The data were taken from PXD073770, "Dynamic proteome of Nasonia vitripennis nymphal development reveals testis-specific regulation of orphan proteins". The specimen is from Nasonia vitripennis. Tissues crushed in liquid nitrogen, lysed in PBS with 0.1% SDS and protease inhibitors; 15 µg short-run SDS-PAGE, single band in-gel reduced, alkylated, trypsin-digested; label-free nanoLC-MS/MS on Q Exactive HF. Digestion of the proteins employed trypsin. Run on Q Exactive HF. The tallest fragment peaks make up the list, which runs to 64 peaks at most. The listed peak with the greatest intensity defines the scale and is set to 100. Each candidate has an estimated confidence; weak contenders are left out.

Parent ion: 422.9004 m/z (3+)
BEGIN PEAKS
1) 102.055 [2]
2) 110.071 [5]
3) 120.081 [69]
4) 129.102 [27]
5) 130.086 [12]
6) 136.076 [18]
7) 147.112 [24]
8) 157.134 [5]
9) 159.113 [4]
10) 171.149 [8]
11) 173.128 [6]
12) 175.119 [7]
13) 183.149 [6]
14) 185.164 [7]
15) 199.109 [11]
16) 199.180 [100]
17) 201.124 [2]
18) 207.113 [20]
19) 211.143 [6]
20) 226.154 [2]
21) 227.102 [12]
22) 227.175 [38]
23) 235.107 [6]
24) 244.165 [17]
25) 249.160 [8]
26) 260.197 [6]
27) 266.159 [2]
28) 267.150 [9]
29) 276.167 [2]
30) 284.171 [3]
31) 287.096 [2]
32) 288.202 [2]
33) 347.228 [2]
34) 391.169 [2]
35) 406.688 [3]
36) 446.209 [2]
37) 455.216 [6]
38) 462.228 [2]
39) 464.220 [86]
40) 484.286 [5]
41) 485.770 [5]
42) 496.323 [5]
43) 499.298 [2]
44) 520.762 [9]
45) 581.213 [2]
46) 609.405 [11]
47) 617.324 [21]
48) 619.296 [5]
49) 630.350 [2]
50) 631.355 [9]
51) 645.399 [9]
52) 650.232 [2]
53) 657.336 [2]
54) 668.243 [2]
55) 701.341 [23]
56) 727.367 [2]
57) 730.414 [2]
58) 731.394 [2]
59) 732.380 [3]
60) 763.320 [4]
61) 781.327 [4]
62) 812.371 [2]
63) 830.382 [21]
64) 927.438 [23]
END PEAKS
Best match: IILPEGC(cam)HSIK
Reliability: very strong, 99%
PTMs: carbamidomethylation on C7
Formula: C56H95N15O16S
Mass error: -0.6 ppm
Share of listed intensity explained: 61%
Cleavages seen: 8 of 10
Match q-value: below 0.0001
Source protein: Dolichyl-diphosphooligosaccharide--protein glycosyltransferase subunit 1 (100116460, A0A7M7J4Z7)
Residues: 367-377
Neutral mass: 1265.679 Da
Labelled peaks:
imm(E) 102.055
imm(H) 110.071
y1-H2O 129.102
y1-NH3 130.086
y1 147.112
int(SI-CO) 173.128
int(LP-CO) 183.149
int(PE-CO) 199.109
a2 199.180
int(SI) 201.124
int(LP) 211.143
int(PE) 227.102
b2 227.175
y2 260.197
y3 347.228
y7-H2O++ 406.688
y8-H2O++ 455.216
y8++ 464.220
y4 484.286
y9++ 520.762
int(PEGC(cam)H) 581.213
int(PEGC(cam)HS) 668.243
y6 701.341
y7-H2O 812.371
y7 830.382
y8 927.438